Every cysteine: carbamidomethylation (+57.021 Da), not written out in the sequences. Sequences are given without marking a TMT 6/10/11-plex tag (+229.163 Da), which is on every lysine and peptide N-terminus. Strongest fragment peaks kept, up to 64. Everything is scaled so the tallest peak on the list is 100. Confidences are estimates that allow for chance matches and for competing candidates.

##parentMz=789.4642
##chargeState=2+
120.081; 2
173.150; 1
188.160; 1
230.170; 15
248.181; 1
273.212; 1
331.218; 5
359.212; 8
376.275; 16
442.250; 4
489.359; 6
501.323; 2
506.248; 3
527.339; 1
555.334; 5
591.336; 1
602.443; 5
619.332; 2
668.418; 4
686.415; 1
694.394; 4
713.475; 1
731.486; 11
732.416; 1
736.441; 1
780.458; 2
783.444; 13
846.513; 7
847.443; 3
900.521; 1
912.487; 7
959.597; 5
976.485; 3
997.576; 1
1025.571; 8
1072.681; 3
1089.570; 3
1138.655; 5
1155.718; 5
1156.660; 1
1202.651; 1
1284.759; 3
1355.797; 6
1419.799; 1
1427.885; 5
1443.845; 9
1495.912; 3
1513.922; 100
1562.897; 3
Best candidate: EM[Oxidation]LLDELIK (99%)
Chemical formula: C65[13C]8H126N12[15N]2O21S
Precursor error: -0.8 ppm
Matched intensity: 51%
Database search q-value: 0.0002
Stretches of unproven order: none
Marked peaks: [(230.17, "tag ion"), (331.22, "a1+"), (359.21, "b1+"), (376.28, "y1+"), (442.25, "b2-CH4SO+"), (489.36, "y2+"), (506.25, "b2+"), (555.33, "b3-CH4SO+"), (591.34, "a3+"), (602.44, "y3+"), (619.33, "b3+"), (668.42, "b4-CH4SO+"), (713.48, "y4-H2O+"), (731.49, "y4+"), (732.42, "b4+"), (780.46, "precursor-H2O++"), (783.44, "b5-CH4SO+"), (846.51, "y5+"), (847.44, "b5+"), (912.49, "b6-CH4SO+"), (959.60, "y6+"), (976.49, "b6+"), (1025.57, "b7-CH4SO+"), (1072.68, "y7+"), (1089.57, "b7+"), (1138.66, "b8-CH4SO+"), (1155.72, "y8-CH4SO+"), (1202.65, "b8+")]

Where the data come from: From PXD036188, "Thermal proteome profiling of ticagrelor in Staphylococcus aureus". The sample comes from Staphylococcus aureus. Sample details: tmt mix: ticagrelor doses and temperatures (2D thermal proteome profiling). The digest was prepared with trypsin. MS instrument: Q Exactive.